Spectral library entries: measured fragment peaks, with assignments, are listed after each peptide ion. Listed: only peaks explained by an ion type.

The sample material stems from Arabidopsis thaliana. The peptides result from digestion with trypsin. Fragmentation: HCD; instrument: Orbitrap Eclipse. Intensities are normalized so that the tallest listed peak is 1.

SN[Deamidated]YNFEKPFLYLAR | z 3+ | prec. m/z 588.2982
879.508 1.000 y7
136.075 0.715 immonium Y
522.305 0.370 y4
120.080 0.286 immonium F
699.378 0.233 y11++
635.388 0.223 y5
780.918 0.178 y12++
203.066 0.172 b2
642.360 0.167 y10++
175.070 0.125 a2
366.130 0.122 b3
1136.650 0.113 y9
504.302 0.111 y8++
246.155 0.108 y2
440.260 0.105 y7++
175.118 0.104 y1
Probability correct: 98%